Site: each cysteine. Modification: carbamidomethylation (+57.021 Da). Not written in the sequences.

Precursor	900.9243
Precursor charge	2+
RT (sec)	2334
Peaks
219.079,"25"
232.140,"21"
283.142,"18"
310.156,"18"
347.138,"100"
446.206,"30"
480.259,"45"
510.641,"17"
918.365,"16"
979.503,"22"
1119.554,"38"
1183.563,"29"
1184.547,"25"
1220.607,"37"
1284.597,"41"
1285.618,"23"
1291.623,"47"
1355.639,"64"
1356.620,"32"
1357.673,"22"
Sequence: M[Oxidation]AQVATGM[Oxidation]GSNQITFGR (prob. 0.99)
Modified residues: oxidation on M1 and oxidation on M8 | Calculated monoisotopic mass: 1799.8295 Da | Explained intensity: 70% | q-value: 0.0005 | Species: Homo sapiens
Marked peaks:
- b(2), 219.079
- y(2), 232.140
- b(3)-CH4SO, 283.142
- b(3), 347.138
- b(4), 446.206
- y(4), 480.259
- y(9), 979.503
- y(11)-CH4SO, 1119.554
- y(11), 1183.563
- y(12)-CH4SO, 1220.607
- y(12), 1284.597
- y(13), 1355.639

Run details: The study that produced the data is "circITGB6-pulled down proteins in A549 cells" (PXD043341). Organism(s): Homo sapiens. RNA pull-down with biotinylated antisense probes and streptavidin beads from A549 lysate; SDS-PAGE, Coomassie stain, in-gel reduction, alkylation and trypsin digestion, C18 ZipTip desalting; nanoLC-MS/MS on Orbitrap (Q Exactive); Proteome Discoverer 1.4. Conditions of this sample: strain: A549; material: cell lysate pull-down eluate. Digestion was done with trypsin. These are HCD spectra acquired on Q Exactive.